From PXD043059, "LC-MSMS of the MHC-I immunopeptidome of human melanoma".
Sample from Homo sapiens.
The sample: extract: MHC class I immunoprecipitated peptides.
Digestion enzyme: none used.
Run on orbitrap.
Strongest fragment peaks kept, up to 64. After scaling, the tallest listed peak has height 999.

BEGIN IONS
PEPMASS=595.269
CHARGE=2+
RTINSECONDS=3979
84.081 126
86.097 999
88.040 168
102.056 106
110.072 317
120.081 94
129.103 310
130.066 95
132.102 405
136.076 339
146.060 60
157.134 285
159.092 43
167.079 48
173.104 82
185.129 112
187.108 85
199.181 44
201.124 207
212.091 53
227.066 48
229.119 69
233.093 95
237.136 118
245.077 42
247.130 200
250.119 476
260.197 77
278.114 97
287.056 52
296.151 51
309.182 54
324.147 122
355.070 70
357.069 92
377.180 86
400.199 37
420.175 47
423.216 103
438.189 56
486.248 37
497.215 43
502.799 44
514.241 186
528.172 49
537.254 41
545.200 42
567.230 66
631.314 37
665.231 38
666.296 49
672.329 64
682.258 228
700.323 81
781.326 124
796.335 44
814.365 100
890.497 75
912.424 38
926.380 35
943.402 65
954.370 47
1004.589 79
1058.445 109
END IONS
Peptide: NYVHWNEDI [0.99]
Monoisotopic mass: 1188.5200 Da
Species: Homo sapiens
Stretches of unproven order: N1-Y2
Explained peaks: y1 132.102, y2 247.130, y7 912.424, b2 278.114, b3 377.180, b4 514.241, b5 700.323, b6 814.365, b7 943.402, b8 1058.445, y2-H2O 229.119, y6-NH3 796.335, b4-NH3 497.215, b7-NH3 926.380, a2 250.119, a4 486.248, a5 672.329, ED-H2O internal 227.066, VH internal 237.136, ED internal 245.077, HW-CO internal 296.151, HW internal 324.147, YVH internal 400.199, VHW internal 423.216, HWN internal 438.189, VHWN internal 537.254, WNED internal 545.200, HWNE internal 567.230, Imm-L/I 86.097, Imm-D 88.040, Imm-E 102.056, Imm-H 110.072, Imm-Y 136.076, Imm-W 159.092